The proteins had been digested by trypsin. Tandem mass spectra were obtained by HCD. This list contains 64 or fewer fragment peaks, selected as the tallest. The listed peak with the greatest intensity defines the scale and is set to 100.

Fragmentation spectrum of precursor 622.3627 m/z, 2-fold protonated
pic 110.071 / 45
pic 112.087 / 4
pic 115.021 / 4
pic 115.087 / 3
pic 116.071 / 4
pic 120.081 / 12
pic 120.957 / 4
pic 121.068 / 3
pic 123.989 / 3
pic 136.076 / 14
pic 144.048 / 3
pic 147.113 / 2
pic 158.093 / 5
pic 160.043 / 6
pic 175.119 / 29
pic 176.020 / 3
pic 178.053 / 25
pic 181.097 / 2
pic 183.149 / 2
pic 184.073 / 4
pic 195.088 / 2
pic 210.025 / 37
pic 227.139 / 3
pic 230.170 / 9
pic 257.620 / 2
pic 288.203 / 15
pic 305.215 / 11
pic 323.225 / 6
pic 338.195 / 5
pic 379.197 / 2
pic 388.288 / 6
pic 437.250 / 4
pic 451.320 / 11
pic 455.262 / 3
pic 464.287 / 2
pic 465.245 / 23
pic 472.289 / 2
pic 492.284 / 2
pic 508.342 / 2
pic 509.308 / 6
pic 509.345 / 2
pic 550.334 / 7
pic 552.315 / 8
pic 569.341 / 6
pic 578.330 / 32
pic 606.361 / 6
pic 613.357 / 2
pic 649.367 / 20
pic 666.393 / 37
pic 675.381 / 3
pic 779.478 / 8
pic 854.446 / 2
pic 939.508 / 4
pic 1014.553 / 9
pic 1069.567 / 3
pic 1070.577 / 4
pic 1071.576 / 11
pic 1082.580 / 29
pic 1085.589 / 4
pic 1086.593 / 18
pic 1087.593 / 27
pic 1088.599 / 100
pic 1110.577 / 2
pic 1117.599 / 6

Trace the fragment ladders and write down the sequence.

A precursor at m/z 622.3627 with charge 2+ means a neutral mass of 1242.711 Da.

The y ladder begins at 19.018 (water plus a proton) and is read from the C-terminus:
y1 175.119: +156.101 = R
y2 288.203: +113.084 = L/I
y4 472.289: +184.086 = a gap (could be P + S, in either order)
y5 569.341: +97.052 = P
y6 666.393: +97.052 = P
y7 779.478: +113.085 = L/I
Mass difference, last y ion to MH+: 464.24 = C(+57.02) with the terminal +304.21

b series | from N-terminus | start H+ (1.007):
b1 465.245: +464.238 = C(+57.02) with the terminal +304.21
b2 578.330: +113.085 = L/I
b3 675.381: +97.051 = P

Together the steps give (+304.21)-C(+57.02)LPP[184.086]LR, with each open stretch written as its mass. Read L as L or I.

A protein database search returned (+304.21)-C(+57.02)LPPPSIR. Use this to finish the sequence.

184.086 = PS (calculated 184.085)
Its calculated mass is 1242.708 Da, and the precursor gives 1242.711.

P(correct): 99%
Peak labels:
- R-NH3 immonium, 112.087
- y1-NH3, 158.093
- y1, 175.119
- y2, 288.203
- intact tag, 305.215
- int PPPS, 379.197
- a1, 437.250
- y4-NH3, 455.262
- b1, 465.245
- y4, 472.289
- int PPPSI, 492.284
- a2, 550.334
- y5-NH3, 552.315
- y5, 569.341
- b2, 578.330
- precursor-H2O^2+, 613.357
- y6-NH3, 649.367
- y6, 666.393
- b3, 675.381
- y7, 779.478